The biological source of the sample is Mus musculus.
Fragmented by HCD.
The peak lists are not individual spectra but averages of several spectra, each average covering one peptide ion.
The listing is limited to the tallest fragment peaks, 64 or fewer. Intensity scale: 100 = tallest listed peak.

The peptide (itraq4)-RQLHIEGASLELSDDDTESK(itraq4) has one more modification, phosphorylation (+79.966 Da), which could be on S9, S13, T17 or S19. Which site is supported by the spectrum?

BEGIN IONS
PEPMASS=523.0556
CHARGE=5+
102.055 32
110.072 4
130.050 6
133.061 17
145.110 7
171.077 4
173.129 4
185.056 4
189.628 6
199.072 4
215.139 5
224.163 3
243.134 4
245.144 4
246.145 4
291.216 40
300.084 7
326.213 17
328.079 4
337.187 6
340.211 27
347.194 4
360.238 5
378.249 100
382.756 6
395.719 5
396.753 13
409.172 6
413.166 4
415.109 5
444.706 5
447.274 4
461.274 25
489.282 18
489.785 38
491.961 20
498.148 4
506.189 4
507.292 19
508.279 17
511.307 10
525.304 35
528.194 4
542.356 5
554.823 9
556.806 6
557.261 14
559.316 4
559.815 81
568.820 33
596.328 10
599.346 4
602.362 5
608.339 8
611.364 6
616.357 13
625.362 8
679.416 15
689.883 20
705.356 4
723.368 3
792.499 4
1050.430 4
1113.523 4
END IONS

Supporting ion data: b9^2+ at 568.820, b10^2+ at 625.362 and b11^2+ at 689.883. Fit: S13, not S9. ion(s): y4 at 608.339 and y5 at 723.368 | fits: S13 | does not fit: T17. Ion evidence (y2 at 378.249, y3 at 507.292 and y4 at 608.339) fits S13, not S19. Modified at S13: (itraq4)-RQLHIEGASLELS(ph)DDDTESK(itraq4).

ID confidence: fairly high, 95%
Identified fragments: y2 378.249 | b9-18^2+ 559.815 | y1 291.216 | b7^2+ 489.785 | b8^2+ 525.304 | b9^2+ 568.820 | imm E 102.055 | b4^2+ 340.211 | b6^2+ 461.274 | b11^2+ 689.883 | y3 507.292 | y3-18 489.282 | b4 679.416 | b10-18^2+ 616.357 | b5^2+ 396.753 | y4 608.339 | b10^2+ 625.362 | cleaved tag 145.110 | y2^2+ 189.628 | y2-18 360.238 | b3 542.356 | b2^2+ 215.139 | imm H 110.072 | int. IE 243.134 | b5 792.499 | y3-18^2+ 245.144 | y5-18 705.356 | y5 723.368